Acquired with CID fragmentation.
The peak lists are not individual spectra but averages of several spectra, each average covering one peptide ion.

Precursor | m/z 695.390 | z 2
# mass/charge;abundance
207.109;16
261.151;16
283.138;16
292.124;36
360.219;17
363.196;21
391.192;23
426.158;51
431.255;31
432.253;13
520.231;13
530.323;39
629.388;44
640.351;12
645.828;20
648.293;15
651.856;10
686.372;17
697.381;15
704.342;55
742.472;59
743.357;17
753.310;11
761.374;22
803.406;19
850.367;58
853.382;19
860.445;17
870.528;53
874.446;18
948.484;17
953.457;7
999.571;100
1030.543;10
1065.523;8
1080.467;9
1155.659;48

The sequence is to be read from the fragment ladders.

The precursor has m/z 695.390 and charge 2+, which gives a neutral mass of 1388.765 Da.

The y series is read from the C-terminus and starts from water plus a proton (19.018):
y2 261.151: +242.133 = a gap that could be E + L/I, or K + N
y3 360.219: +99.068 = V
y4 431.255: +71.036 = A
y5 530.323: +99.068 = V
y6 629.388: +99.065 = V
y7 742.472: +113.084 = L/I
y8 870.528: +128.056 = Q
y9 999.571: +129.043 = E
y? 1155.659: +156.088 = a gap that could be R, or G + V
Whole peptide (MH+) minus the last y ion: 234.11 = a gap that could be A + Y, or F + S, or H + P

b ladder, read from the N-terminal end, beginning with a proton (1.007):
b? 292.124: +291.117 = a gap that could be Q + Y
b? 391.192: +99.068 = V
b? 520.231: +129.039 = E
b? 648.293: +128.062 = Q
b? 761.374: +113.081 = L/I
b? 860.445: +99.071 = V
b? 1030.543: +170.098 = a gap that could be A + V, or G + L/I
Mass difference, last b ion to MH+ minus H2O: 341.22 = residues not identified by this step

b 292.124 plus y 1155.659 differs from the neutral mass plus two protons by 57.00 = G

Result: <234.11>GVEQLVVAV<242.133>, incomplete where a mass is shown. Any L could be I.

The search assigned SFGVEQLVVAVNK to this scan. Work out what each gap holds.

The gap of 234.11 is SF, calculated 234.100.
The gap of 242.133 is NK, calculated 242.138.
Total: 1388.766 Da calculated, 1388.765 Da from the precursor.

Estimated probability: 99%
Fragment ions: 207.109 a2; 261.151 y2; 292.124 b3; 360.219 y3; 363.196 a4; 391.192 b4; 431.255 y4; 432.253 y4 isotope; 520.231 b5; 530.323 y5; 629.388 y6; 648.293 b6; 686.372 precursor-H2O++; 742.472 y7; 743.357 b7-H2O; 761.374 b7; 860.445 b8; 870.528 y8; 999.571 y9; 1030.543 b10; 1155.659 y11